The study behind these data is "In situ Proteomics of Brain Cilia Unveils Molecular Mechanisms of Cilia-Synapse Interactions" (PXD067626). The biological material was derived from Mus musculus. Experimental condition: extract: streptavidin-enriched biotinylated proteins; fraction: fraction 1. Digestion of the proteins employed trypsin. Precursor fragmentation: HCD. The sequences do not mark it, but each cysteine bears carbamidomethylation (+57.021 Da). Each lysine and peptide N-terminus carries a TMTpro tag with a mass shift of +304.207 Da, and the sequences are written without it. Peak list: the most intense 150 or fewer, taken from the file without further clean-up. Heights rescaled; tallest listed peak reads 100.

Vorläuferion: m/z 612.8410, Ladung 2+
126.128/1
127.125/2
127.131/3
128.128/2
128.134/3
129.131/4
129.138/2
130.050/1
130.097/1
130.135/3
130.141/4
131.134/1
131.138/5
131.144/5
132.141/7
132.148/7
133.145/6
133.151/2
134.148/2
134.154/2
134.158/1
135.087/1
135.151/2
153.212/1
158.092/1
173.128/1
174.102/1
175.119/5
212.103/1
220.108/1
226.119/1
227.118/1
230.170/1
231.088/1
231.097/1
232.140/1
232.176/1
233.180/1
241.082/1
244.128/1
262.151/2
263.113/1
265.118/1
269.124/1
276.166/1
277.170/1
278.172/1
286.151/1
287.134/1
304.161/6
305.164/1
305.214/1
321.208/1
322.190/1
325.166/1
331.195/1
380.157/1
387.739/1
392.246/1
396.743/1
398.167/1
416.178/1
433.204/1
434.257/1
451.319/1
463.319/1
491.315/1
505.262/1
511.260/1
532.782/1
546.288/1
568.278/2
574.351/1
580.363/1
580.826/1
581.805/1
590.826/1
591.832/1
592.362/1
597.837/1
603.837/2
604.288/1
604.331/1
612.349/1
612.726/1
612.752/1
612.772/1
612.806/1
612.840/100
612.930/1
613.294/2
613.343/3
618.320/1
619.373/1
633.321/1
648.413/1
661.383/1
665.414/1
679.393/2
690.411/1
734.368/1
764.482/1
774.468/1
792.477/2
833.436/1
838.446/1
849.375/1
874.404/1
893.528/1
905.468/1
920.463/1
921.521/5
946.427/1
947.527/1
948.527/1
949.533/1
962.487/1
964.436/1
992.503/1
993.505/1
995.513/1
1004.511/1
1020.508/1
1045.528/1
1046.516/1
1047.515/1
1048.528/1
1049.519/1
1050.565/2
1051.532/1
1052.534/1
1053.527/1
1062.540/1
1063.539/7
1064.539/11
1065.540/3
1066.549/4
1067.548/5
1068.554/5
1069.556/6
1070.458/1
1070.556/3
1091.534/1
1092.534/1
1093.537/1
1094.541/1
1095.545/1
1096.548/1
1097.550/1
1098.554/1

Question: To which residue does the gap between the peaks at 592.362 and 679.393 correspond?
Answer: For a gap of 87.031, the match is serine (S), with residue mass 87.032.

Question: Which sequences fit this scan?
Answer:
  SVTSIEER (near certain)

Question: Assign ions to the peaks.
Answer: reporter at 126.128, reporter at 127.125, reporter at 127.131, reporter at 128.128, reporter at 128.134, reporter at 129.131, reporter at 129.138, reporter at 130.135, reporter at 130.141, reporter at 131.134, reporter at 131.138, reporter at 131.144, reporter at 132.141, reporter at 132.148, reporter at 133.145, reporter at 133.151, reporter at 134.148, reporter at 134.154, reporter at 134.158, reporter at 135.151, y1-NH3 at 158.092, y1 at 175.119, y2-H2O at 286.151, y2-NH3 at 287.134, y2 at 304.161, y2 M+1 at 305.164, tag ion at 305.214, b1 at 392.246, y3-NH3 at 416.178, y3 at 433.204, a2 at 463.319, b2 at 491.315, y4 at 546.288, b3-H2O at 574.351, b3 at 592.362, parent-H2O++ at 603.837, parent-NH3++ at 604.331, parent++ at 612.840, parent++ M+1 at 613.343, y5 at 633.321, b4-H2O at 661.383, b4 at 679.393, y6 at 734.368, a5 at 764.482, b5-H2O at 774.468, b5 at 792.477, y7 at 833.436, a6 at 893.528, b6 at 921.521, b7 at 1050.565

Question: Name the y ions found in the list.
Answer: y1, y2, y3, y4, y5, y6 and y7.

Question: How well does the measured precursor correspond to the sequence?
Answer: Theoretical m/z 612.8414; mass error -0.6 ppm.